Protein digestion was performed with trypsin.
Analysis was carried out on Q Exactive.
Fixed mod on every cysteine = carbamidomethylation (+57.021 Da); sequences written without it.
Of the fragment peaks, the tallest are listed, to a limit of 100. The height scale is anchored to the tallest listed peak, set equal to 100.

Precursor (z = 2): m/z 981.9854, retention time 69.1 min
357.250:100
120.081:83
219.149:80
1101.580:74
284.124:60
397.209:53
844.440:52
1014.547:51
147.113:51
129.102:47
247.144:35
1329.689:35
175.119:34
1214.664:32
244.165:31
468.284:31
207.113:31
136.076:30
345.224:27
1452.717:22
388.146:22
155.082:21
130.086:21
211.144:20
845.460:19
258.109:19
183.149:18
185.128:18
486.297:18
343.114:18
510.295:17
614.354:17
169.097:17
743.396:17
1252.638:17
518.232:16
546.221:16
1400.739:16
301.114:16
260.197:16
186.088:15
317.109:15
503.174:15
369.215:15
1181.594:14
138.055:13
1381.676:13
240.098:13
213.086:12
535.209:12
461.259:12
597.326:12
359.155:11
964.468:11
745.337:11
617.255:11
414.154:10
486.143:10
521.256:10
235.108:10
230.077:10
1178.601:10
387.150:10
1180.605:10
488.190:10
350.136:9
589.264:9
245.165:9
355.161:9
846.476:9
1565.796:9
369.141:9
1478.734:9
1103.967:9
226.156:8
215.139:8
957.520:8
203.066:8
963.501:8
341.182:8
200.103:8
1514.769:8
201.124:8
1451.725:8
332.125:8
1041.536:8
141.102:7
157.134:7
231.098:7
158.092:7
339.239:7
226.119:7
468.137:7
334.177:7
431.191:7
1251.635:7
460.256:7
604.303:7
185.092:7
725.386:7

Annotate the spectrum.
147.113 y1 +K, 260.197 y2 +L, 357.250 y3 +P, 486.297 y4 +E, 614.354 y5 +Q, 743.396 y6 +E, 844.440 y7 +T, 957.520 y8 +I, 1014.547 y9 +G, 1101.580 y10 +S, 1214.664 y11 +L, 1329.689 y12 +D, 1400.739 y13 +A, 1514.769 y14 +N, 247.144 b2 +VF, 334.177 b3 +S, 129.102 y1-H2O, 130.086 y1-NH3, 339.239 y3-H2O, 468.284 y4-H2O, 597.326 y5-NH3, 725.386 y6-H2O, 431.191 b4-H2O, 546.221 b5-NH3, 617.255 b6-NH3, 219.149 a2, 158.092 int NA-CO, 183.149 int PL-CO, 186.088 int NA, 201.124 int LS, 203.066 int SD, 207.113 int FS-CO, 211.144 int PL, 213.086 int TE-H2O, 215.139 int IT, 230.077 int DN, 231.098 int TE, 235.108 int FS, 240.098 int EQ-H2O, 258.109 int EQ, 301.114 int DNA, 317.109 int SDN, 332.125 int FSD-H2O, 350.136 int FSD, 355.161 int QEP, 359.155 int TEQ, 369.141 int EQE-H2O, 387.150 int EQE, 388.146 int SDNA, 120.081 immonium F

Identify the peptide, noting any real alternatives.
VFSDNADLSGITEQEPLK
Assignment confidence: 99%

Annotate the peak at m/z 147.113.
The peak at m/z 147.113 is the ion y1, which here means the last residue (K), charge 1+.

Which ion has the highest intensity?
m/z 357.250, ion y3, the last 3 residues (PLK), charge 1+.